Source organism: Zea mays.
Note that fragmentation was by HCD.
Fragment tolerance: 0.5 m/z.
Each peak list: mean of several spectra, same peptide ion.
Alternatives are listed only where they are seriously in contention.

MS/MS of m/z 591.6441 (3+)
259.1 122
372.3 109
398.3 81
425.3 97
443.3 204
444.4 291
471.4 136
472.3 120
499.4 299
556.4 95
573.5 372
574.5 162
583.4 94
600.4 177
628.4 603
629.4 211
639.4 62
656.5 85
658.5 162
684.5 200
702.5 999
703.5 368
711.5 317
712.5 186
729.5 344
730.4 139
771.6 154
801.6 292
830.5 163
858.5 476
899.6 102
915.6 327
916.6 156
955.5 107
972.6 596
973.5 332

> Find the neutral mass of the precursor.
The expression (m/z − 1.00728) × 3 evaluates to 1771.910 Da.

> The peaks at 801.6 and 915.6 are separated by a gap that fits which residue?
Subtraction gives 114.0, which matches the residue mass of asparagine (N) (114.0).

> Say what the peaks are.
y4	444.4
y5	573.5
y6	702.5
y7	801.6
y8	915.6
b4	499.4
b5	628.4
b6	729.5
b7	858.5
b8	972.6
y5-NH3	556.4
y6-H2O	684.5
b6-H2O	711.5
b8-NH3	955.5
b11-H2O++	656.5
a4	471.4
a5	600.4
y5 iso1	574.5
b5 iso1	629.4
y6 iso1	703.5
b6-H2O iso1	712.5
b6 iso1	730.4
y8 iso1	916.6
b8 iso1	973.5

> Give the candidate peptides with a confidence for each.
VRGWETENVEEIALK
Confidence: 0.99
Could also be: -

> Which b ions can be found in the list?
b4, b5, b6, b7 and b8.

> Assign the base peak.
m/z 702.5 represents y6, namely the last 6 residues (EEIALK), charge 1+.

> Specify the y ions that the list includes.
y4, y5, y6, y7 and y8.

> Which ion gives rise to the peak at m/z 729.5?
At m/z 729.5 the ion is b6, which denotes the first 6 residues (VRGWET), charge 1+.